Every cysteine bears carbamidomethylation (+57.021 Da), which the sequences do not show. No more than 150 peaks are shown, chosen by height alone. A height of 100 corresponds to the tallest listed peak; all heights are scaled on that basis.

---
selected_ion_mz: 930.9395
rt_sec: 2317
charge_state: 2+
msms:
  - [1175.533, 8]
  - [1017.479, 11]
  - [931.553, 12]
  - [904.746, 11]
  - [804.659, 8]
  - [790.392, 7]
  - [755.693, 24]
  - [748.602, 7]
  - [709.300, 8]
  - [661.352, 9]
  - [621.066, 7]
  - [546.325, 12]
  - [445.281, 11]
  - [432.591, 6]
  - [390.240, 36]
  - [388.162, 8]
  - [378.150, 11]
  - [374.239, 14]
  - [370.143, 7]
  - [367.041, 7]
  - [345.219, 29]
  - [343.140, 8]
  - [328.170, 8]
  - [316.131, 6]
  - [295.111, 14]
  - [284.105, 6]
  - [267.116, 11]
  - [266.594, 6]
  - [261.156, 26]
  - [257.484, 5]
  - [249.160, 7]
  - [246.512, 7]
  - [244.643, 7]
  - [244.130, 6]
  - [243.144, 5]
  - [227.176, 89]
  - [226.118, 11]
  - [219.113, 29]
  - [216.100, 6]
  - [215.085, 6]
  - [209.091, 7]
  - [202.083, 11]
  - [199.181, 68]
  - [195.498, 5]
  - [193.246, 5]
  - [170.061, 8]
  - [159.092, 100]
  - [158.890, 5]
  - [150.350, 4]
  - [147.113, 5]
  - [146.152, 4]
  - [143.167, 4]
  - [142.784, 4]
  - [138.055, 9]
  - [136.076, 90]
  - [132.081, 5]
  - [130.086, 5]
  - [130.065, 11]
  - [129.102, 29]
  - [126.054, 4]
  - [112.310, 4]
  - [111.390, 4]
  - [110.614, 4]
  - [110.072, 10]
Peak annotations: 147.113 is y1 | 261.156 is y2 | 374.239 is y3 | 445.281 is y4 | 546.325 is y5 | 661.352 is y6 | 790.392 is y7 | 227.176 is b2 | 390.240 is b3 | 129.102 is y1-H2O | 130.086 is y1-NH3 | 243.144 is y2-H2O | 244.130 is y2-NH3 | 199.181 is a2 | 216.100 is internal-GTG | 267.116 is internal-YM-CO | 295.111 is internal-YM | 136.076 is imm(Y)
Peptide matches:
#1 LLYMTGTGM[+15.9949]SEDTALNK (confidence 80%)
#2 LLYM[+15.9949]TGTGMSEDTALNK (confidence 15%)
The site of the modification is ambiguous.
Measured neutral mass: 1859.864 Da

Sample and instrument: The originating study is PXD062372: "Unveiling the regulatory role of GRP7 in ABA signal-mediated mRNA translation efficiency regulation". The sample originates from Arabidopsis thaliana. Enzymatic digestion was performed using trypsin. The data were collected using HCD fragmentation.